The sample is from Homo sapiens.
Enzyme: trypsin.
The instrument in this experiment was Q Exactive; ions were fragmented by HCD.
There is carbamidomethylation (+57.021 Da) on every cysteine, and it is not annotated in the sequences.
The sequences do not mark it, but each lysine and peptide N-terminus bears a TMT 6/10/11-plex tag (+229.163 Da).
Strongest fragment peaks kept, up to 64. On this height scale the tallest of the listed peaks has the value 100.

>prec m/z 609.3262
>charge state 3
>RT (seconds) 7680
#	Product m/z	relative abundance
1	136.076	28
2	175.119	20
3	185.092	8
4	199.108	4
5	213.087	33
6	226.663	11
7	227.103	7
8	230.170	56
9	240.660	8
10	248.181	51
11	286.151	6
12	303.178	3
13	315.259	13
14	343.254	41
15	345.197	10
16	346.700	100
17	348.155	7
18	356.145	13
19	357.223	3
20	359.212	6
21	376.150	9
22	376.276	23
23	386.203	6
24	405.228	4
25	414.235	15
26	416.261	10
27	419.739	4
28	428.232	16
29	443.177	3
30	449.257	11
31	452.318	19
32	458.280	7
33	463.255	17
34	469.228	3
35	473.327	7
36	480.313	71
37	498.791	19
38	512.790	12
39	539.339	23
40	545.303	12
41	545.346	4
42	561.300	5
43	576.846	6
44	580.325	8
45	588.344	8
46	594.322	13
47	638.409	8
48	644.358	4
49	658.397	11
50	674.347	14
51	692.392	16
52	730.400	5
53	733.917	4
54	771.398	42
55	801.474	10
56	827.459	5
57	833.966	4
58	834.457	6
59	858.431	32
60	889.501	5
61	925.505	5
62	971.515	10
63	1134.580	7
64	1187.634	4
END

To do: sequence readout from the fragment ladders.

The precursor ion (m/z 609.3262, charge 3+) has a neutral mass of 1824.957 Da.

Beginning at water plus a proton (19.018), read the y ions from the C-terminus:
y1 175.119: +156.101 = R
y2 303.178: +128.059 = Q
y3 416.261: +113.083 = L/I
y4 545.303: +129.042 = E
y5 674.347: +129.044 = E
y6 771.398: +97.051 = P
y7 858.431: +87.033 = S
y8 971.515: +113.084 = L/I
y9 1134.580: +163.065 = Y
Remainder from the last y ion to MH+: 691.38 = a stretch that the mass alone does not identify

Starting from a proton (1.007), the b series reads from the N-terminus:
b1 343.254: +342.247 = L/I with the terminal +229.16
b2 480.313: +137.059 = H
b4 692.392: +212.079 = perhaps D + P (order unknown)

These singly charged ions give only part of the sequence: LH[212.079 Da]YLSPEELQR. Mass does not tell L from I, so L stands for either.

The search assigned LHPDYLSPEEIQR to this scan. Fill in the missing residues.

212.079 Da is PD, whose residues add up to 212.080.
Total: 1824.957 Da calculated, 1824.957 Da from the precursor.

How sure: very high
Fragment ions:
- 136.076: imm. Y
- 175.119: y1
- 185.092: internal-SP
- 199.108: internal-PE-CO
- 213.087: internal-PD
- 227.103: internal-PE
- 230.170: tag ion
- 240.660: b2 2+
- 286.151: y2-NH3
- 303.178: y2
- 315.259: a1
- 343.254: b1
- 346.700: b4 2+
- 356.145: internal-PEE
- 376.150: internal-PDY
- 386.203: y6 2+
- 416.261: y3
- 428.232: b5 2+
- 443.177: internal-SPEE
- 452.318: a2
- 469.228: internal-PEEI
- 480.313: b2
- 545.303: y4
- 674.347: y5
- 692.392: b4
- 771.398: y6
- 858.431: y7
- 971.515: y8
- 1134.580: y9